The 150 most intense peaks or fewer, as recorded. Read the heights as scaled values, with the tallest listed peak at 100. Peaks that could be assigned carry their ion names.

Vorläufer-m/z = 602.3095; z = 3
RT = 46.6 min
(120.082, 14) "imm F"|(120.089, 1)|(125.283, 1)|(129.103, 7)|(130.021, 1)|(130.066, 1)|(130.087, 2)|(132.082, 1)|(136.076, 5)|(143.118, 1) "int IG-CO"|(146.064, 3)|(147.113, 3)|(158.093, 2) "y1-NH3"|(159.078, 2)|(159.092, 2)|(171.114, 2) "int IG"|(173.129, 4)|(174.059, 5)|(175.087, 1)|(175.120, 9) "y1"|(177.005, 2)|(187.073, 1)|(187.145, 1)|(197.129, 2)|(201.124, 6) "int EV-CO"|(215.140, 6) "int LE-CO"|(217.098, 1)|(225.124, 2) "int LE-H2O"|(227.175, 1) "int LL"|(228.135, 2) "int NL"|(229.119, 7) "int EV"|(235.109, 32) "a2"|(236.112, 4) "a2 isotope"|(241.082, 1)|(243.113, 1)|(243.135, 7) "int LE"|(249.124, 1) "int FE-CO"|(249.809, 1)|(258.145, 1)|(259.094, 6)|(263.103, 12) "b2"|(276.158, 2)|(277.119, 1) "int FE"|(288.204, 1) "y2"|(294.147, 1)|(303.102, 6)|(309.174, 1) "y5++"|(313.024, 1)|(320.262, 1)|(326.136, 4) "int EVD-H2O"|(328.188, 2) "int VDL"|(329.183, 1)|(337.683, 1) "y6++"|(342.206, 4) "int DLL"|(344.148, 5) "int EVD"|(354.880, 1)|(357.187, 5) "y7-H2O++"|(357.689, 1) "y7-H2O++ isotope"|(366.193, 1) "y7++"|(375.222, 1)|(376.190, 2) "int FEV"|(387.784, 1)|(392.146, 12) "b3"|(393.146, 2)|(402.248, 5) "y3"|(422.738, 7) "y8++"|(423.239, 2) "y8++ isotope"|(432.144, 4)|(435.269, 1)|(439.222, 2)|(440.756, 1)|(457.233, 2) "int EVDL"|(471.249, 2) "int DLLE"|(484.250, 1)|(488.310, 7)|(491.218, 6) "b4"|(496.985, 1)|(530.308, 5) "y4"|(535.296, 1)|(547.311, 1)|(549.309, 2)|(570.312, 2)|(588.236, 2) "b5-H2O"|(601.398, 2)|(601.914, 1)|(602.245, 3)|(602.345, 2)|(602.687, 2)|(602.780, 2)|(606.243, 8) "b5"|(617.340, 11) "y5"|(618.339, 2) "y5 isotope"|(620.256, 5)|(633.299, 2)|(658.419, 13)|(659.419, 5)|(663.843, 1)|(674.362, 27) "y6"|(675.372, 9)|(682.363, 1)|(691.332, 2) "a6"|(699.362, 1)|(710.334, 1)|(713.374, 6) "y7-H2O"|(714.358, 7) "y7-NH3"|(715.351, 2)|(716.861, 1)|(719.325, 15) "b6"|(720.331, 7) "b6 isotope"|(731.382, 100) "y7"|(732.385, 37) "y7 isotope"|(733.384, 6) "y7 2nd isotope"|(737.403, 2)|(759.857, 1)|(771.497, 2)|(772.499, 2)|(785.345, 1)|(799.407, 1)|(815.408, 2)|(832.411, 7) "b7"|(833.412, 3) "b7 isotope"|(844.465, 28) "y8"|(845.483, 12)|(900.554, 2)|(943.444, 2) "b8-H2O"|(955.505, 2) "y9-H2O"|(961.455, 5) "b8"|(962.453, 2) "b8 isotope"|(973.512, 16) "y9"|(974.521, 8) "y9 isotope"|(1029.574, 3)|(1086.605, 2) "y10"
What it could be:
* DFEVDLLEIGGSQNLR, firm
Precursor error: +3.5 ppm
Matched intensity: 73%
Bond coverage: 14 of 15
Protein's organism: Homo sapiens
Residues whose order the peaks leave open: D1-F2

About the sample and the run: Derived from Homo sapiens. Protease: trypsin. The fragments were produced by HCD.